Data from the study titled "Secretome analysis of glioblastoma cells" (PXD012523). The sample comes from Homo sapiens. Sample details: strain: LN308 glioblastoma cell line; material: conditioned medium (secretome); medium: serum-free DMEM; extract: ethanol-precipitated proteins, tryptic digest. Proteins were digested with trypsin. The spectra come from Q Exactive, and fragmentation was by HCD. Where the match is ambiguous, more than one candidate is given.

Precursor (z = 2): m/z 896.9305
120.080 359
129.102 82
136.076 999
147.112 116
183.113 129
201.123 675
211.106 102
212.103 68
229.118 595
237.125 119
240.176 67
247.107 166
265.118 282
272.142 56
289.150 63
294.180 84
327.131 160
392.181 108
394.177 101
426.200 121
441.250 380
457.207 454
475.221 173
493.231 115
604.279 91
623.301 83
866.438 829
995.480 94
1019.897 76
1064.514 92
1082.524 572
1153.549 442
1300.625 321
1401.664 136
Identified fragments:
immonium F 120.08
y1-H2O+ 129.10
immonium Y 136.08
y1+ 147.11
a2+ 201.12
b2-H2O+ 211.11
int(PN) 212.10
b2+ 229.12
int(YT-CO) 237.13
int(YT-H2O) 247.11
int(YT) 265.12
y2+ 294.18
int(PND) 327.13
b3+ 392.18
int(PNDV) 426.20
y3+ 441.25
b4-H2O+ 475.22
b4+ 493.23
y7+ 866.44
y8+ 995.48
y10+ 1153.55
y11+ 1300.63
y12+ 1401.66
Leading candidate: EVYTFASEPNDVFFK (confidence 90%)
Modifications: none | Chemical formula: C85H117N17O26 | Precursor mass error: +6.1 ppm | Source protein: Collagen alpha-3(VI) chain (COL6A3, P12111) | Protein positions: 2782-2796 | Taxon: Homo sapiens | Observed mass: 1791.846 Da